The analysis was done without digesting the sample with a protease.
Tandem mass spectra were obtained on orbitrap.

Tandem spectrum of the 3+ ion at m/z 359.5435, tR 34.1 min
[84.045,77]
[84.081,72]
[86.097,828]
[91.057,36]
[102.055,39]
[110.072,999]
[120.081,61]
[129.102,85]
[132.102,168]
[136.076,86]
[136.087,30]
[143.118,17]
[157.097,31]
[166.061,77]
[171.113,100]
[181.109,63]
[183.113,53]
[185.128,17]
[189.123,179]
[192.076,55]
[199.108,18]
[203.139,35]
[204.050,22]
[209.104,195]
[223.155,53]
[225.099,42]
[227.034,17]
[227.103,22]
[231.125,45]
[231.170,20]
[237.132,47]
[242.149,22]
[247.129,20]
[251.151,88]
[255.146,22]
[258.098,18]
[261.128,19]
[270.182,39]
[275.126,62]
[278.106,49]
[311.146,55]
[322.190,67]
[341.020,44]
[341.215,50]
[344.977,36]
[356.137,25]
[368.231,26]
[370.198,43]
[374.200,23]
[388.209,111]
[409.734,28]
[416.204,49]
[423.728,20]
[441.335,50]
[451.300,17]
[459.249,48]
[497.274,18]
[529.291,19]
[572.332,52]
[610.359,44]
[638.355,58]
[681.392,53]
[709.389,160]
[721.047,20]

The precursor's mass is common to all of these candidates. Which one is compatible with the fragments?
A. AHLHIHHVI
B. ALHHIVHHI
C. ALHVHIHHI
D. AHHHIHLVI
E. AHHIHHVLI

A = AHLHIHHVI.

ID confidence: firm, 99%
Interpreted peaks:
  132.102 y1
  231.170 y2
  368.231 y3
  209.104 b2
  322.190 b3
  459.249 b4
  572.332 b5
  709.389 b6
  423.728 b7 2+
  181.109 a2
  681.392 a6
  223.155 internal HL-CO
  247.129 internal HH-CO
  251.151 internal HL
  275.126 internal HH
  388.209 internal HLH
  86.097 immonium L/I
  110.072 immonium H